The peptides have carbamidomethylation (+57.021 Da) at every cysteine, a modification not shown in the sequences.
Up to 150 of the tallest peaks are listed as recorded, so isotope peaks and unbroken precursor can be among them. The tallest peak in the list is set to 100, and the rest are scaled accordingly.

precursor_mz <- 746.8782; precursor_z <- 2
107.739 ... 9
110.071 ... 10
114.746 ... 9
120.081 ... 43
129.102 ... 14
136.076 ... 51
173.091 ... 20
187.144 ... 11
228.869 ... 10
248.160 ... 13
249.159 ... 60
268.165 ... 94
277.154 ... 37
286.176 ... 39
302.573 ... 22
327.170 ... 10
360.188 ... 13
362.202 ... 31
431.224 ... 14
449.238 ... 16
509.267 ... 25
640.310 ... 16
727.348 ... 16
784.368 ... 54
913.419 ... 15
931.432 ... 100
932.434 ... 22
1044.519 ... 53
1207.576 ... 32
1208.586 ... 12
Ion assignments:
  248.160 y2+
  362.202 y3+
  509.267 y4+
  640.310 y5+
  727.348 y6+
  784.368 y7+
  931.432 y8+
  1044.519 y9+
  1207.576 y10+
  173.091 b2+
  286.176 b3+
  449.238 b4+
  129.102 y1-H2O+
  913.419 y8-H2O+
  268.165 b3-H2O+
  431.224 b4-H2O+
  249.159 int. IY-CO
  277.154 int. IY
  120.081 imm. F
  136.076 imm. Y
  932.434 y8+ isotope
  1208.586 y10+ isotope
Peptide matches:
1. ATIYLFGSMFNTK, 99%
Chemical formula: C70H105N15O19S | Monoisotopic mass: 1491.7432 Da | Mass error: -0.9 ppm | Explained intensity: 89% | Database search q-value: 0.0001 | Protein match: LTD domain-containing protein (ASPBRDRAFT_61553, A0A1L9V2F2) | Residues: 166-178 | Species: Aspergillus brasiliensis

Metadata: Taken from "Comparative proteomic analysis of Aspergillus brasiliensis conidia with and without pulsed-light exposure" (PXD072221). Sample: Aspergillus brasiliensis CBS 101740. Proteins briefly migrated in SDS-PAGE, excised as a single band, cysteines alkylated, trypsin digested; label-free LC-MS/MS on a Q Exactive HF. Sample conditions: strain: CBS 101740; material: conidia; treatment: pulsed light; dose: 1.24 J/cm2. Digestion protease: trypsin. The instrument was Q Exactive HF.